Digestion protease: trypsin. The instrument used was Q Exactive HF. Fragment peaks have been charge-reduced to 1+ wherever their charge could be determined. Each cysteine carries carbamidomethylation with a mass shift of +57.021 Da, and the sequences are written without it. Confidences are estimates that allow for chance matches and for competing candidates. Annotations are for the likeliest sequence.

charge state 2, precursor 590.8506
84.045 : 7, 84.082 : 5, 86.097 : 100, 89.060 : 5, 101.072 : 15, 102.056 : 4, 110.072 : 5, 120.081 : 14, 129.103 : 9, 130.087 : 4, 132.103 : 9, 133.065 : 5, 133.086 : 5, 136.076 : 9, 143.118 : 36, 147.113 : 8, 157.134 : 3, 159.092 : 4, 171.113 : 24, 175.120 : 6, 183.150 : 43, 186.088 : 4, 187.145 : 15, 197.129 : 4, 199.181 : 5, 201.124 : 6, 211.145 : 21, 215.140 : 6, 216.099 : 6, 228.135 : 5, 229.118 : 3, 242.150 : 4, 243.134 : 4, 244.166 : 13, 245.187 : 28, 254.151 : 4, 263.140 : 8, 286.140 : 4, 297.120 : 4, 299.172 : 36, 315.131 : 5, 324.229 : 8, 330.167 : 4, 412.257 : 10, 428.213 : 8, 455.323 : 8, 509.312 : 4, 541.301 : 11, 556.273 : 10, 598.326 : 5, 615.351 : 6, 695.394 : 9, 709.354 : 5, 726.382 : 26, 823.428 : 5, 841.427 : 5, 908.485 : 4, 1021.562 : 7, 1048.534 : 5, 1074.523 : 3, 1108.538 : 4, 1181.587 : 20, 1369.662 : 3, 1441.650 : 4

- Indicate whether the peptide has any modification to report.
  No, none to report.

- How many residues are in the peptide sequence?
  Length: 11 residues.

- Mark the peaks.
  y1 (132.103) | y2 (245.187) | y4 (455.323) | b2 (171.113) | b3 (299.172) | b4 (412.257) | b5 (541.301) | b6 (598.326) | b7 (726.382) | b8 (823.428) | b7-NH3 (709.354) | a2 (143.118) | internal PI-CO (183.150) | internal GQ (186.088) | internal PI (211.145) | internal IE-CO (215.140) | internal VQ (228.135) | internal QI (242.150) | internal IE (243.134) | internal EGQ-H2O (297.120) | internal EGQ (315.131) | internal PII (324.229) | internal QIEG (428.213) | imm(E-H2O) (84.045) | imm(L/I) (86.097) | imm(Q) (101.072) | imm(E) (102.056)

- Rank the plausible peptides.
  AVQIEGQPIIL
Probability: 0.99
Other candidates: none in contention

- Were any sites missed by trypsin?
  There are none.

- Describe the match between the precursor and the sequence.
  Theory gives m/z 590.8504; the error is then +0.3 ppm.

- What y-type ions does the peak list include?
  y1, y2 and y4.

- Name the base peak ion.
  m/z 86.097: imm(L/I), the immonium ion of leucine or isoleucine.